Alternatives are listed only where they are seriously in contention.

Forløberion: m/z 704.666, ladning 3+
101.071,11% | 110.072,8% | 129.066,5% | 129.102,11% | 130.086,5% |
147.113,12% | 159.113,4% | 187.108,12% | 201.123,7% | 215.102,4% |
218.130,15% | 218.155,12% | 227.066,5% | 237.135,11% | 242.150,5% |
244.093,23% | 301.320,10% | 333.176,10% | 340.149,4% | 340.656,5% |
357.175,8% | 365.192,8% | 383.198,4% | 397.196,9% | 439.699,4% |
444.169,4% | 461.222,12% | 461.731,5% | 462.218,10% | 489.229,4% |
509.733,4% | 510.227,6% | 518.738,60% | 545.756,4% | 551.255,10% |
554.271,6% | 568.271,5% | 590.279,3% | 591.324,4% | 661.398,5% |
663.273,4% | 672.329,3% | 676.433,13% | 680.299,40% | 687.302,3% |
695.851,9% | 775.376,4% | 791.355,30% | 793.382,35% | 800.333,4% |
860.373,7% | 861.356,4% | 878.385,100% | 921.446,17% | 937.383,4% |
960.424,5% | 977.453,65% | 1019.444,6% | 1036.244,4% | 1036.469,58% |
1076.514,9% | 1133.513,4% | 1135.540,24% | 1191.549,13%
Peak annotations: 147.113 -> y1, 333.176 -> y3, 462.218 -> y4, 590.279 -> y5, 791.355 -> y7, 878.385 -> y8, 439.699 -> y8++, 977.453 -> y9, 489.229 -> y9++, 1076.514 -> y10, 1191.549 -> y11, 237.135 -> b2, 365.192 -> b3, 551.255 -> b5, 680.299 -> b6, 340.656 -> b6++, 793.382 -> b7, 397.196 -> b7++, 921.446 -> b8, 461.222 -> b8++, 1036.469 -> b9, 518.738 -> b9++, 1135.540 -> b10, 568.271 -> b10++, 129.102 -> y1-H2O, 130.086 -> y1-NH3, 201.123 -> y2-NH3, 687.302 -> y6-NH3, 860.373 -> y8-H2O, 861.356 -> y8-NH3, 960.424 -> y9-NH3, 663.273 -> b6-NH3, 775.376 -> b7-H2O, 1019.444 -> b9-NH3, 509.733 -> b9-H2O++, 510.227 -> b9-NH3++, 159.113 -> VS-CO internal, 187.108 -> VS internal, 215.102 -> DV internal, 242.150 -> LQ internal, 244.093 -> QD internal, 357.175 -> LQD internal, 444.169 -> QGEE internal, 101.071 -> Imm-Q, 110.072 -> Imm-H
Rank 1: VHQGEELQDVVSSNQEDAK (prob. 0.99)
Formula: C86H138N26O36
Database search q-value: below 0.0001
From protein: Solute carrier family 26 member 6 (Slc26a6, Q8CIW6)
Position in protein: 632-650
Organism: Mus musculus
Precursor neutral mass: 2110.976 Da
Order not fixed by the main ion series: V1-H2, G4-E5, S13-N14, D17-A18

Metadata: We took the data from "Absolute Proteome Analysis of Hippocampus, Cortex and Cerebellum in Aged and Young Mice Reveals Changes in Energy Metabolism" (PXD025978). Taxonomy: Mus musculus. Sample conditions: strain: C57BL/10J; extract: SDS lysate, MED FASP LysC and trypsin digest. enzyme=trypsin. Tandem mass spectra were obtained on Q Exactive HF by means of HCD fragmentation.